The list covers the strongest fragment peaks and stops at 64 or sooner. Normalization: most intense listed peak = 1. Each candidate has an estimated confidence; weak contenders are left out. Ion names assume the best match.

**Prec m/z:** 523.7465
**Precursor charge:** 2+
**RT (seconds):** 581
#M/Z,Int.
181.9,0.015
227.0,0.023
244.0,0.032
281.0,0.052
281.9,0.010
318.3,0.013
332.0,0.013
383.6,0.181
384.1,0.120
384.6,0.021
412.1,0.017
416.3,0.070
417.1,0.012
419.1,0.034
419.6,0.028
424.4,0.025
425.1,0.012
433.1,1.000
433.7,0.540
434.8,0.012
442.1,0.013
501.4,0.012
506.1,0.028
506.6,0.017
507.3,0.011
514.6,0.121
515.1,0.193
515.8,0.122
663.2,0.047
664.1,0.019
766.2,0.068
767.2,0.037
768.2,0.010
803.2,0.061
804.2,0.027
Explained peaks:
ion	m/z
y1 +Y	181.9
y2 +V	281.0
y3 +C	384.1
y7	803.2
b2 +SR	244.0
b6	663.2
b7 +C	766.2
b7^2	383.6
b8^2 +V	433.1
b2-NH3	227.0
p-H2O^2	514.6
b6 isotope	664.1
b7 isotope	767.2
y7 isotope	804.2
Match: SRPANHCVY
Confidence: near certain
Mods: none
Chemical formula: C44H67N15O13S
Theoretical neutral mass: 1045.4763 Da
Precursor error: +2.0 ppm
Intensity explained: 60%
Backbone bonds with an ion: 4 of 8
Source protein: C4b-binding protein alpha chain (C4BPA, P04003)
Termini: one end was not made by the enzyme
Order not shown by the fragments: S1-R2, P3-H6

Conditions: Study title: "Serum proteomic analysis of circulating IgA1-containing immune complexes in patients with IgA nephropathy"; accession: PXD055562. Origin (species): Homo sapiens. Cleavage enzyme: trypsin. The instrument in this experiment was LTQ Orbitrap Velos. Fragment tolerance: 0.5 m/z.